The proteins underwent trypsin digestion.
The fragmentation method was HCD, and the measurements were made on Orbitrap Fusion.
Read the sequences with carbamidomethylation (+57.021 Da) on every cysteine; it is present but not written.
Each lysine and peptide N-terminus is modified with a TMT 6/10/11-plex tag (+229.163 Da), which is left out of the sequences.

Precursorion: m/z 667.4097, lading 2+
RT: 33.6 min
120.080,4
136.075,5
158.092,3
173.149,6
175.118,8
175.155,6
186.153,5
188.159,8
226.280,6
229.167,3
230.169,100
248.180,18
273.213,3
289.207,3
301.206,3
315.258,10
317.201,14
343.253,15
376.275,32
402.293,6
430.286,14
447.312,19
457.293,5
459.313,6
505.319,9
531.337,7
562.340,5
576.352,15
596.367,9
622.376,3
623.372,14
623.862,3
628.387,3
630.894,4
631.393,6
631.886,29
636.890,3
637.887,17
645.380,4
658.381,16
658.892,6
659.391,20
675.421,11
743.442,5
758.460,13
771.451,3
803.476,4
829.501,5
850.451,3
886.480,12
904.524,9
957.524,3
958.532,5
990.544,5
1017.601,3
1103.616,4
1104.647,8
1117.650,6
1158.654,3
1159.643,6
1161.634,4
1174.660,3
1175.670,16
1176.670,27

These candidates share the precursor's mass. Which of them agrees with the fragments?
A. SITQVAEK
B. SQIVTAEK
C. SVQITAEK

Final answer: A, SITQVAEK.

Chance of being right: 0.99
Fragment ions:
376.275  y1
505.319  y2
576.352  y3
675.421  y4
803.476  y5
904.524  y6
1017.601  y7
317.201  b1
430.286  b2
531.337  b3
659.391  b4
758.460  b5
829.501  b6
958.532  b7
289.207  a1
402.293  a2
631.393  a4
658.892  precursor-17^2
230.169  tag ion